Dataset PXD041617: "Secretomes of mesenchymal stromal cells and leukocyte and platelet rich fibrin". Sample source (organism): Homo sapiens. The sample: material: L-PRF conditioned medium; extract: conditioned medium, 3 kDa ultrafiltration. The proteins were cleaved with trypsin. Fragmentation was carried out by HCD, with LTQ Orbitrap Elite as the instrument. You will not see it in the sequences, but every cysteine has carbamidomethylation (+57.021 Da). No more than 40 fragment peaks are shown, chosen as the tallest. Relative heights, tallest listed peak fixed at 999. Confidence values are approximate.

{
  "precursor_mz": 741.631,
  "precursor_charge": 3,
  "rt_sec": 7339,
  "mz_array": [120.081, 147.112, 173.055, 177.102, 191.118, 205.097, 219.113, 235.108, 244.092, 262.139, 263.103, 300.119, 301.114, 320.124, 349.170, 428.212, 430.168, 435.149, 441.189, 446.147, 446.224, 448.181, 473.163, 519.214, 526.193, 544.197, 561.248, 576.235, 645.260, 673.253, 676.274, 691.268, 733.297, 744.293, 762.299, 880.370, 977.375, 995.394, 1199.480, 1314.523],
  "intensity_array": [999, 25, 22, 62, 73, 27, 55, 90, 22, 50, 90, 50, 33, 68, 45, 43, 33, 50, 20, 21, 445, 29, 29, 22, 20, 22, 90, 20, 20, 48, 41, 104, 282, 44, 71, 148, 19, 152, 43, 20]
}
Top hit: FAGGDAGDAFDGFDFGDDPSDK - 99%
Formula: C97H127N23O38 | Explained intensity: 96% | Cleavages seen: 17 of 21 | Taxon: Homo sapiens | Neutral mass: 2221.871 Da | Cleavage: one end was not made by the enzyme
Peak assignments: Imm-F (120.08); y1 (147.11); internal GD (173.06); internal GF-CO (177.10); a2 (191.12); internal GF (205.10); b2 (219.11); internal FD-CO (235.11); internal GDA (244.09); y2 (262.14); internal FD (263.10); internal DPS (300.12); internal AGGD (301.11); internal FDG (320.12); y3 (349.17); y4-H2O (428.21); b5-H2O (430.17); internal DGFD (435.15); y4 (446.22); b5 (448.18); b6 (519.21); y5 (561.25); b7 (576.24); b8-H2O (673.25); y6 (676.27); b8 (691.27); y7 (733.30); b9-H2O (744.29); b9 (762.30); y8 (880.37); y9-H2O (977.38); y9 (995.39); y11 (1199.48); y12 (1314.52)